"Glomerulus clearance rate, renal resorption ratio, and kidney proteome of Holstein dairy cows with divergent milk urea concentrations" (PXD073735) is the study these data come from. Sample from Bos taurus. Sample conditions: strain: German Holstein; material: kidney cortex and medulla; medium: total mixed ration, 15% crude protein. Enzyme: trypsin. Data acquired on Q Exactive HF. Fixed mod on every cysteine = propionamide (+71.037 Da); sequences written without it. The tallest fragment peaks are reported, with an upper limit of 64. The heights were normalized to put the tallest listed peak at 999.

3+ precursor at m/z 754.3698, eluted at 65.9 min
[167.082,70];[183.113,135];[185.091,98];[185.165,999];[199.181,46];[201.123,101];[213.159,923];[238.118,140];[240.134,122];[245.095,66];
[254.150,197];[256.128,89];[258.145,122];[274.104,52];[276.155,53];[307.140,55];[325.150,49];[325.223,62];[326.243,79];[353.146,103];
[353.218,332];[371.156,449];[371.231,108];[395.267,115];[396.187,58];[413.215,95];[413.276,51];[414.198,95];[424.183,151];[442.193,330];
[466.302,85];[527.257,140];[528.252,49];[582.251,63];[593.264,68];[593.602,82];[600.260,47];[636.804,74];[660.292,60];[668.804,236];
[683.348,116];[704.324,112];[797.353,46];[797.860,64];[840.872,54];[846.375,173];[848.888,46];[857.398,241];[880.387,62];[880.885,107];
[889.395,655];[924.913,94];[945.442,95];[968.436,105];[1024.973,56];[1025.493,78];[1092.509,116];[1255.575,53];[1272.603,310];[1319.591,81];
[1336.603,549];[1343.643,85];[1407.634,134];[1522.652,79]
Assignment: VIISAPSADAPMFVMGFNHEK (prob. 90%)
Modifications: none
Monoisotopic mass: 2260.1020 Da
Error: -6.4 ppm
Explained intensity: 65%
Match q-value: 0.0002
Order taken from the database: V1-I2, P11-F17, E20-K21
Fragment assignments:
- 185.165: a2
- 213.159: b2
- 889.395: y16++
- 1336.603: y11
- 371.156: int. PSAD
- 668.804: y11++
- 238.118: int. SAP-H2O
- 527.257: y4
- 183.113: int. IS-H2O
- 1407.634: y12
- 258.145: y2-H2O
- 395.267: b4-H2O
- 704.324: y12++
- 880.885: y16-NH3++
- 968.436: y18++
- 201.123: int. IS
- 185.091: int. PS
- 413.215: y3
- 924.913: y17++
- 256.128: int. SAP
- 466.302: b5-H2O
- 1319.591: y11-NH3
- 1522.652: y13
- 326.243: b3
- 167.082: int. PS-H2O
- 797.860: y14++ iso1
- 880.387: y16-H2O++
- 660.292: y11-NH3++
- 396.187: y3-NH3
- 1024.973: y19++
- 840.872: y15++
- 276.155: y2
- 413.276: b4
- 797.353: y14++